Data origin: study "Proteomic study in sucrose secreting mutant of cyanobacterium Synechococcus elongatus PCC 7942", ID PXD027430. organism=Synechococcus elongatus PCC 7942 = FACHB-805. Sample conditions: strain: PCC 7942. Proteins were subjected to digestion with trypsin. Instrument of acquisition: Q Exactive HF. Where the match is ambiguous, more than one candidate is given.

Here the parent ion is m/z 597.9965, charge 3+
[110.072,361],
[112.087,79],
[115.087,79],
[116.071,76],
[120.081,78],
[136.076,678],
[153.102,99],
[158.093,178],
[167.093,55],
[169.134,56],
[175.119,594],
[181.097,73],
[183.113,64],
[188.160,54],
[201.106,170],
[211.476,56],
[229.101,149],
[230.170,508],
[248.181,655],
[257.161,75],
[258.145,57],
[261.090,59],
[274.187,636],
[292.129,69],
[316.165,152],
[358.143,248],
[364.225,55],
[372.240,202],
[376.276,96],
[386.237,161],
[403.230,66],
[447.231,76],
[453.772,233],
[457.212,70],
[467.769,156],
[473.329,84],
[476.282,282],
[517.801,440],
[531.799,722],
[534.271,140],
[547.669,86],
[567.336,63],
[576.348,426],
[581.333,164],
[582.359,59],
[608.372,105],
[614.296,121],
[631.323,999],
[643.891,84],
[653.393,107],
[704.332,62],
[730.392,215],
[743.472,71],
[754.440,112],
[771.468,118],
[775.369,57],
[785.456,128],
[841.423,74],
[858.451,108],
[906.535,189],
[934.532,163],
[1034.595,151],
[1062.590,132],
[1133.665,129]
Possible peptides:
  (+229.16)-RVGGATYQVPMEVR: 99%
Modified residues: a TMT 6/10/11-plex tag on the N-terminus | Chemical formula: C75[13C]4H131N22[15N]O22S | Monoisotopic mass: 1790.9664 Da | Mass error: +0.7 ppm | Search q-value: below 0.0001 | Precursor neutral mass: 1790.968 Da | Stretches of unproven order: R1-T6
Ions assigned: 112.087 is Imm-R-NH3, 136.076 is Imm-Y, 158.093 is y1-NH3, 175.119 is y1, 201.106 is internal-PM-CO, 229.101 is internal-PM, 230.170 is intact tag, 257.161 is y2-NH3, 261.090 is internal-ME, 274.187 is y2, 292.129 is internal-YQ, 316.165 is y5++, 358.143 is internal-PME, 386.237 is b6++, 403.230 is y3, 457.212 is internal-VPME, 467.769 is b7++, 531.799 is b8++, 534.271 is y4, 581.333 is b9++, 582.359 is b4-NH3, 614.296 is y5-NH3, 631.323 is y5, 653.393 is b5-NH3, 730.392 is y6, 743.472 is a6, 754.440 is b6-NH3, 771.468 is b6, 841.423 is y7-NH3, 858.451 is y7, 906.535 is a7, 934.532 is b7, 1034.595 is a8, 1062.590 is b8